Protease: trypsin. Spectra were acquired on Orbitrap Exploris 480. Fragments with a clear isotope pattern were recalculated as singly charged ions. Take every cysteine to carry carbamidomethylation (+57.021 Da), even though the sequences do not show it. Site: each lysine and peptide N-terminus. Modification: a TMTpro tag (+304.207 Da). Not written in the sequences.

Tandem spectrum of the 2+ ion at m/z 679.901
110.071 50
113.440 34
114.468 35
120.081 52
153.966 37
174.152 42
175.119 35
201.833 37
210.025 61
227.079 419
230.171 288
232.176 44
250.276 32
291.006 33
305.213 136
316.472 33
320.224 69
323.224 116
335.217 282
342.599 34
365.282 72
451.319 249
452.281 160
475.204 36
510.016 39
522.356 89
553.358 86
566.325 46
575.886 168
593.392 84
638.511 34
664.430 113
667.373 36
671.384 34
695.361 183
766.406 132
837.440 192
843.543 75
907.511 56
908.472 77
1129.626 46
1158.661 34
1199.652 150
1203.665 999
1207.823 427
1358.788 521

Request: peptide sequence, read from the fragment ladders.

Precursor neutral mass is 1357.787 Da (m/z 679.901, charge state 2+).

y series | from C-terminus | start H2O + H+ (19.018):
y1 451.319: +432.301 = K(+304.21)
y2 522.356: +71.037 = A
y3 593.392: +71.036 = A
y4 664.430: +71.038 = A
y6 907.511: +243.081 = perhaps D + Q, or E + N, or G + W (order unknown)
Difference between MH+ and the last y ion: 451.28 = F with the terminal +304.21

The b series is read from the N-terminus and starts from a proton (1.007):
b1 452.281: +451.274 = F with the terminal +304.21
b2 566.325: +114.044 = N
b3 695.361: +129.036 = E
b4 766.406: +71.045 = A
b5 837.440: +71.034 = A
b6 908.472: +71.032 = A
Gap between the last b ion and the whole peptide (MH+, less water): 432.31 = K(+304.21)

For the matched peptide, FNEAAAK, the calculated mass is 1357.785 Da.

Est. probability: 0.99
Identified fragments:
1358.788 parent+
451.319 y1+
837.440 b5+
695.361 b3+
452.281 b1+
305.213 tag ion
766.406 b4+
664.430 y4+
522.356 y2+
593.392 y3+
908.472 b6+
907.511 y6+
120.081 imm(F)
566.325 b2+
667.373 a3+
671.384 parent-NH3++